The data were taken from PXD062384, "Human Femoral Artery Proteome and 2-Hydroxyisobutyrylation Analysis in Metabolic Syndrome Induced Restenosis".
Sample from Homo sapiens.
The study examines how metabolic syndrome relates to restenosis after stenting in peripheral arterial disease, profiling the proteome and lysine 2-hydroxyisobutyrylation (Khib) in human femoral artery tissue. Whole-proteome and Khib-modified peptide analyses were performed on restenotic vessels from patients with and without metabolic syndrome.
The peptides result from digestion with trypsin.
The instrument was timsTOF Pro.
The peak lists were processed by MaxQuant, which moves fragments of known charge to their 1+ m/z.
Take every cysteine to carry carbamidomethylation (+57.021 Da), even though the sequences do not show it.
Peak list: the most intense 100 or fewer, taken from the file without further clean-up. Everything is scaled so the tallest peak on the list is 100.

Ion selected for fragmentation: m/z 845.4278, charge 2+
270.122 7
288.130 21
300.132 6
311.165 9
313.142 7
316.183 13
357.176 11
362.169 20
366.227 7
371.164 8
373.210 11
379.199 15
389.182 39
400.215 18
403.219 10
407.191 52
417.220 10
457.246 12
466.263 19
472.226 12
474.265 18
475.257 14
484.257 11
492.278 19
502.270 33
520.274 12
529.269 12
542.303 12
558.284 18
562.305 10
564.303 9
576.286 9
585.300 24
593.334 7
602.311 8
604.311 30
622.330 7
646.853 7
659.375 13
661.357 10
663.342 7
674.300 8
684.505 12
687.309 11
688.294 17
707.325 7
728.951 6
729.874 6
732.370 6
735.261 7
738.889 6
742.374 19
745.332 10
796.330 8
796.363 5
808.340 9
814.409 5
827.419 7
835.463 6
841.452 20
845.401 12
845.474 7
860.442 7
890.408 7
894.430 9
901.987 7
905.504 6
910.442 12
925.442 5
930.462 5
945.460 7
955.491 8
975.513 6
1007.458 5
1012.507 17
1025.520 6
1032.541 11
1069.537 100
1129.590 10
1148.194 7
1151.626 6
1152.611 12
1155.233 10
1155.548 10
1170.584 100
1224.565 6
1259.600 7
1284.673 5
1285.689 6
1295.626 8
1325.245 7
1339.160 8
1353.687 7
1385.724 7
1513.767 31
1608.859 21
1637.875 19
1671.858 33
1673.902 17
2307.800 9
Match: GTFTLTGGNVFEYGVK (prob. 0.99)
Mods: none
Molecular formula: C78H116N18O24
Theoretical neutral mass: 1688.8410 Da
Error: +0.0 ppm
Explained intensity: 40%
Cleavages seen: 8 of 15
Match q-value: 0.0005
Species: Homo sapiens
Precursor neutral mass: 1688.841 Da
Ions assigned: 288.130 b_3-18, 316.183 internal TLT, 373.210 internal TLTG, 379.199 a_4, 389.182 b_4-18, 407.191 b_4, 466.263 y_4, 492.278 a_5, 502.270 b_5-18, 520.274 b_5, 742.374 y_6, 841.452 y_7, 930.462 b_10-18, 955.491 y_8, 1012.507 y_9, 1069.537 y_10, 1170.584 y_11, 1224.565 b_12, 1513.767 y_14-18